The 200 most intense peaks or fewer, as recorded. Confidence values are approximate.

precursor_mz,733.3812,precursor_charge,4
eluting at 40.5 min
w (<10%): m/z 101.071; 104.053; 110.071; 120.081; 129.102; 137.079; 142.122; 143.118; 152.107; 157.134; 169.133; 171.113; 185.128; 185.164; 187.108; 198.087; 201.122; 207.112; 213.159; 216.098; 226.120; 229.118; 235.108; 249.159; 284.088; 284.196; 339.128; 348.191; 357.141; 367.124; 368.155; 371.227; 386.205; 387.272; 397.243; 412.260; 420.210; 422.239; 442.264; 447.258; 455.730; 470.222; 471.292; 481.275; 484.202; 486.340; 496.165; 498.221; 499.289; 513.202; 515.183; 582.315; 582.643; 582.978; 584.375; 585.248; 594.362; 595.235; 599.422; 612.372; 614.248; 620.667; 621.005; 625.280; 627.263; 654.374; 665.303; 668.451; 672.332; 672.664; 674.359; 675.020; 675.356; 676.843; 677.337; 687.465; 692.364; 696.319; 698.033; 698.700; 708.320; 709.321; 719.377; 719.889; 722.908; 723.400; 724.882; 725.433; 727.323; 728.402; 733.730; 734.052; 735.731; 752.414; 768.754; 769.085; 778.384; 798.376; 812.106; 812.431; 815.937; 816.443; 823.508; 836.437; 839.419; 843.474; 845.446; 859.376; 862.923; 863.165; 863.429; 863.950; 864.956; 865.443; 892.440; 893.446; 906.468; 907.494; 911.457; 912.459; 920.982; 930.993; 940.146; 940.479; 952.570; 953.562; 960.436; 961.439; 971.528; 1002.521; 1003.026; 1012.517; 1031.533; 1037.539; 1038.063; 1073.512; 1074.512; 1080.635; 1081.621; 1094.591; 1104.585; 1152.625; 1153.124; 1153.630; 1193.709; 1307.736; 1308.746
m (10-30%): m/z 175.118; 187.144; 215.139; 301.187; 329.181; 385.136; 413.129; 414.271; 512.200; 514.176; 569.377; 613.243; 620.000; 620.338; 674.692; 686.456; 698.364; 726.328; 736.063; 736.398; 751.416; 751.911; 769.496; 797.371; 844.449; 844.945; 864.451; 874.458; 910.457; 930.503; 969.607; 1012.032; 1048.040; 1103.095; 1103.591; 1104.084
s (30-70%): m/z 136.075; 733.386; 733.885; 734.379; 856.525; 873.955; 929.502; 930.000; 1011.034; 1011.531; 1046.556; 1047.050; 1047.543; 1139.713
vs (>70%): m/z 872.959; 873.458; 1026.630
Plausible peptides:
1) LTN[Ammonia-loss]GEEVIAYIGGEGHNLQEHSIVLVR [toss-up, 60%]
Matched peaks:
imm. Q 101.071
imm. H 110.071
imm. Y 136.075
imm. Y iso1 137.079
int(IG-CO) 143.118
int(IA-CO) 157.134
int(IG) 171.113
y1 175.118
int(IA) 185.128
int(VI-CO) 185.164
a2 187.144
int(SI) 201.122
int(AY-CO) 207.112
int(VI) 213.159
b2 215.139
int(EV) 229.118
int(AY) 235.108
int(N[Ammonia-loss]GE) 284.088
int(VIA) 284.196
int(IAY) 348.191
int(TN[Ammonia-loss]GE) 385.136
y3 387.272
y7++ 412.260
int(N[Ammonia-loss]GEE) 413.129
int(VIAY) 447.258
a5 470.222
y4 486.340
b5 498.221
y16+++ 582.315
y5 599.422
y17+++ 620.000
y17+++ iso1 620.338
y17+++ iso2 620.667
y17+++ iso3 621.005
b6 627.263
y11++ 654.374
y6-H2O 668.451
y18+++ 674.359
y18+++ iso1 674.692
y18+++ iso2 675.020
y18+++ iso3 675.356
y6 686.456
y6 iso1 687.465
y19+++ 698.033
y19+++ iso1 698.364
y19+++ iso2 698.700
b7-H2O 708.320
b7-H2O iso1 709.321
y12++ 722.908
b7 726.328
precursor++++ 733.386
y20+++ 735.731
y13++ 751.416
y13++ iso1 751.911
y13++ iso2 752.414
y21+++ 768.754
y21+++ iso1 769.085
y14++ 815.937
y14++ iso1 816.443
y7 823.508
b8 839.419
y15++ 844.449
y15++ iso1 844.945
y15++ iso2 845.446
y16-H2O++ 863.950
y16-NH3++ 864.451
y16-NH3++ iso1 864.956
y16++ 872.959
y16++ iso1 873.458
y16++ iso2 873.955
y16++ iso3 874.458
b9-H2O 892.440
b9-H2O iso1 893.446
b9 910.457
b9 iso1 911.457
b9 iso2 912.459
y17-NH3++ 920.982
y17++ 929.502
y17++ iso1 930.000
y17++ iso2 930.503
y8 952.570
y18-NH3++ 1002.521
y18-NH3++ iso1 1003.026
y18++ 1011.034
y18++ iso1 1011.531
y18++ iso2 1012.032
y19-H2O++ 1037.539
y19++ 1046.556
y19++ iso1 1047.050
y19++ iso2 1047.543
y19++ iso3 1048.040
b10 1073.512
b10 iso1 1074.512
y9 1080.635
y20-NH3++ 1094.591
y20++ 1103.095
y20++ iso1 1103.591
y20++ iso2 1104.084
y20++ iso3 1104.585
y21++ 1152.625
y21++ iso1 1153.124
y21++ iso2 1153.630
y10 1193.709
y11 1307.736
y11 iso1 1308.746

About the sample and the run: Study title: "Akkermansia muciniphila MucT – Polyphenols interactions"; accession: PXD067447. The specimen is from Akkermansia muciniphila ATCC BAA-835. The sample: strain: MucT (ATCC BAA-835); material: cells; medium: basal medium; treatment: vehicle control; time: 21 h. Digestion: trypsin. The spectra come from Orbitrap Exploris 480, and fragmentation was by HCD.